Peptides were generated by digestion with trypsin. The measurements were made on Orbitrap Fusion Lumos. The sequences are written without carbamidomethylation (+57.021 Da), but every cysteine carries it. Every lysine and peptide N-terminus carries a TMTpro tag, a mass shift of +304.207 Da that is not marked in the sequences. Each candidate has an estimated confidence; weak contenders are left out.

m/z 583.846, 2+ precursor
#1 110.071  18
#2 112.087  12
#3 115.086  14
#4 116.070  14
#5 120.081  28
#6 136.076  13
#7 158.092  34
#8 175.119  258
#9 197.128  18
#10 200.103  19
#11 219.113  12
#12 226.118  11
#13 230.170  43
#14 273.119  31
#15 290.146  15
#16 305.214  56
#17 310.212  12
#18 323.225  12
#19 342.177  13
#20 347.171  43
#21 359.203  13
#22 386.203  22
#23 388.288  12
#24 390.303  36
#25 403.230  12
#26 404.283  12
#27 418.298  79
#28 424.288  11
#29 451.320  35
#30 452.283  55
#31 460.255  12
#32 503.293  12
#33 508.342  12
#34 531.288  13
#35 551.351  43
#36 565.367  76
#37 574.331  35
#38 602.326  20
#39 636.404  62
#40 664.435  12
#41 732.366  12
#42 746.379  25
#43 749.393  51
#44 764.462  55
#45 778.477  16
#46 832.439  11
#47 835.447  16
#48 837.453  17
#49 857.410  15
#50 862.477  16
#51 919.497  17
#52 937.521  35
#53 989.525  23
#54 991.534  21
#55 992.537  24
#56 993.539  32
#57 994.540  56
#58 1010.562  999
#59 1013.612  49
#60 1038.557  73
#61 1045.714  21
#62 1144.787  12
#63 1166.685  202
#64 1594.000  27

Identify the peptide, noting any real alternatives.
IFAQLDR, secure, 99%

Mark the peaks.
{"112.09": "immonium R-NH3", "120.08": "immonium F", "158.09": "y1-NH3", "175.12": "y1", "273.12": "y2-NH3", "290.15": "y2", "305.21": "intact tag", "347.17": "int FAQ", "386.20": "y3-NH3", "390.30": "a1", "403.23": "y3", "418.30": "b1", "460.26": "int FAQL", "531.29": "y4", "565.37": "b2", "602.33": "y5", "636.40": "b3", "732.37": "y6-NH3", "749.39": "y6", "764.46": "b4", "1166.69": "prec"}

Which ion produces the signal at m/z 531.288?
The ion observed at m/z 531.288 is y4. It represents the last 4 residues (QLDR), charge 1+.

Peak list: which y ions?
y1, y2, y3, y4, y5 and y6.

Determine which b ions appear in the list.
b1, b2, b3 and b4.

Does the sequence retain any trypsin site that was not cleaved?
None.